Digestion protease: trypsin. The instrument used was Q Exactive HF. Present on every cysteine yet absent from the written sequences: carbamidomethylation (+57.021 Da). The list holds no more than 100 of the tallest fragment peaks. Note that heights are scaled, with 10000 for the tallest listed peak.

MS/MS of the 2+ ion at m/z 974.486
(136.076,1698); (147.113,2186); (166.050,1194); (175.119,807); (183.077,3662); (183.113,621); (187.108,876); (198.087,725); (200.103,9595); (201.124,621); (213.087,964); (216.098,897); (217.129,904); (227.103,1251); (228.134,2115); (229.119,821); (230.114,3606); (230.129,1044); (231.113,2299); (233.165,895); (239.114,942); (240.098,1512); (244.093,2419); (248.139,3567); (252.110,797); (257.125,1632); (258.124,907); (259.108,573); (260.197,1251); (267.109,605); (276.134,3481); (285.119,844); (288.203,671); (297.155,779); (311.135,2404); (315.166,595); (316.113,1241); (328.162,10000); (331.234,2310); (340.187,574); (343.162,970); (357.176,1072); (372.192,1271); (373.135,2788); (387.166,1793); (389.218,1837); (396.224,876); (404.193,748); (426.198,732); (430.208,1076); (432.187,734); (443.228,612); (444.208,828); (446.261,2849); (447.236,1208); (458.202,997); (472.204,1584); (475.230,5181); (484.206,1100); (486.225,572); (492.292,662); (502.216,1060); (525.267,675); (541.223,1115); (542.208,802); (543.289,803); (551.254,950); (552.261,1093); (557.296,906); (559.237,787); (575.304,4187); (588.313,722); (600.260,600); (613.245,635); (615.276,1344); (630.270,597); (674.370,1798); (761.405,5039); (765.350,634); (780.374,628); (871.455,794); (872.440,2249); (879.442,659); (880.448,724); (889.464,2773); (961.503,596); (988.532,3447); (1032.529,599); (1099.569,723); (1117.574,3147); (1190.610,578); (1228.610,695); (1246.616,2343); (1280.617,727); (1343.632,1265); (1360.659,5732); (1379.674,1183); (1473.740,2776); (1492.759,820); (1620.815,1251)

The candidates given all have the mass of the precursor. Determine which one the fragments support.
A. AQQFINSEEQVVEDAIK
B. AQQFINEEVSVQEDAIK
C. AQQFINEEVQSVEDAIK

Answer: C
b and y ions matched in the spectrum: 14 for A, 16 for B and 18 for C.

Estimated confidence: 0.99
Identified fragments:
| m/z | ion |
|---|---|
| 147.113 | y1 |
| 183.077 | b2-NH3 |
| 187.108 | internal SV |
| 198.087 | internal QS-H2O |
| 200.103 | b2 |
| 201.124 | internal EV-CO |
| 216.098 | internal QS |
| 228.134 | internal IN |
| 229.119 | internal EV |
| 244.093 | internal NE |
| 248.139 | internal QF-CO |
| 257.125 | internal QQ |
| 260.197 | y2 |
| 276.134 | internal QF |
| 297.155 | internal VQS-H2O |
| 311.135 | b3-NH3 |
| 315.166 | internal VQS |
| 316.113 | internal EDA |
| 328.162 | b3 |
| 331.234 | y3 |
| 357.176 | internal INE |
| 373.135 | internal NEE |
| 389.218 | internal QFI |
| 404.193 | internal QQF |
| 444.208 | internal EVQS |
| 446.261 | y4 |
| 447.236 | a4 |
| 458.202 | b4-NH3 |
| 472.204 | internal NEEV |
| 475.230 | b4 |
| 557.296 | y5-H2O |
| 575.304 | y5 |
| 588.313 | b5 |
| 674.370 | y6 |
| 761.405 | y7 |
| 871.455 | y8-H2O |
| 872.440 | y8-NH3 |
| 889.464 | y8 |
| 988.532 | y9 |
| 1099.569 | y10-H2O |
| 1117.574 | y10 |
| 1228.610 | y11-H2O |
| 1246.616 | y11 |
| 1343.632 | y12-NH3 |
| 1360.659 | y12 |
| 1473.740 | y13 |
| 1620.815 | y14 |